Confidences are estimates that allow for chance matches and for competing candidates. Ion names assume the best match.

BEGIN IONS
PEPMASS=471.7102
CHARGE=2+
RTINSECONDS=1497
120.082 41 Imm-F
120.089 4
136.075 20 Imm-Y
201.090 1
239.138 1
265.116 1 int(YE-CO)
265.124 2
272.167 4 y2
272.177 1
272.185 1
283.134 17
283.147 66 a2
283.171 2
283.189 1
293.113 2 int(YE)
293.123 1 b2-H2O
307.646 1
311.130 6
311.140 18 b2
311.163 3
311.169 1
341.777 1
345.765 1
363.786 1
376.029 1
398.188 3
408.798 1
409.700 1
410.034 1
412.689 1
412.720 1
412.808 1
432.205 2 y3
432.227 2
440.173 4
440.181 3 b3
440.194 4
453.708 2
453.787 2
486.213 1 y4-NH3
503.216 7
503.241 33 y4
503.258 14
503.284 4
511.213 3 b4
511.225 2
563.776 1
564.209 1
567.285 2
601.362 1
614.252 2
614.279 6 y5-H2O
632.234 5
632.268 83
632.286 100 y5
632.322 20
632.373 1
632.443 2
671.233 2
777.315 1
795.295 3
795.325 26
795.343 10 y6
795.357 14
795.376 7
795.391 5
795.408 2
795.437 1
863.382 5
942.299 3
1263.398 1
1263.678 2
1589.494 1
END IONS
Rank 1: FYEAC[+57.0215]PR
Confidence: 0.98
Elemental formula: C42H59N11O12S; Calculated monoisotopic mass: 941.4065 Da; Observed mass: 941.406 Da; Order taken from the database: P6-R7

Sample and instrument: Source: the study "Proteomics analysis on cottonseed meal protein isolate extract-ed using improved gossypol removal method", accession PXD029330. organism=Gossypium hirsutum. The sample: material: cottonseed meal protein isolate; treatment: gossypol removal (phosphoric acid in ethanol). Peptides were generated by digestion with trypsin. Instrument = TripleTOF 6600.